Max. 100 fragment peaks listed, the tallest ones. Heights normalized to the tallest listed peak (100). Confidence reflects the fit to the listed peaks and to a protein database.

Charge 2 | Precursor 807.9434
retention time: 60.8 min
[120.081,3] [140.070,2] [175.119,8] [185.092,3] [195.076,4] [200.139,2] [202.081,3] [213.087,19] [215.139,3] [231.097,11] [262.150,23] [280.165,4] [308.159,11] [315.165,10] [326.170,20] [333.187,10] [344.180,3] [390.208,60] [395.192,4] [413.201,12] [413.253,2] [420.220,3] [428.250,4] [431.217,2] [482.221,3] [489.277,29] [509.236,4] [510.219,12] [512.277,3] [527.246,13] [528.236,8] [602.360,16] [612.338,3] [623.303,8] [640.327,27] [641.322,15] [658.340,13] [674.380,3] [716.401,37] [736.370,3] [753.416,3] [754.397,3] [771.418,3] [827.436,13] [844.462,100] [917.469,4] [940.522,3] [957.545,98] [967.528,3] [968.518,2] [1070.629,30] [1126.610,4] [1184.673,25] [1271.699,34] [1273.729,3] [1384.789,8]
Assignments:
y1: 175.12
y2: 262.15
y3: 333.19
y4: 390.21
y5: 489.28
y6: 602.36
y7: 716.40
y8: 844.46
y9: 957.55
y10: 1070.63
y11: 1184.67
y12: 1271.70
y13: 1384.79
b2: 231.10
b3: 344.18
b4: 431.22
b6: 658.34
b7: 771.42
b10: 1126.61
y8-NH3: 827.44
y9-NH3: 940.52
b2-H2O: 213.09
b3-H2O: 326.17
b4-H2O: 413.20
b5-H2O: 527.25
b6-H2O: 640.33
b7-H2O: 753.42
b7-NH3: 754.40
int SN: 202.08
int TL: 215.14
int LSN: 315.17
int LSNL: 428.25
Candidate: ETLSNLIQNLVGASR 99%
PTMs: none
Calculated monoisotopic mass: 1613.8737 Da
Precursor error: -0.9 ppm
Explained intensity: 85%
Bonds covered: 13 of 14
Protein match: Uncharacterized protein (NEZAVI_LOCUS7854, A0A9P0MPH9)
Position in protein: 188-202
Organism: Nezara viridula
Measured neutral mass: 1613.872 Da

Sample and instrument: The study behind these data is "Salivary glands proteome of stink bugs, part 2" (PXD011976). The sample was prepared from Nezara viridula. Recorded for this sample: material: salivary glands; sex and stage: mature female; extract: soluble protein extract, trypsin digest. enzyme=trypsin. Mass spectrometer used: Q Exactive Plus.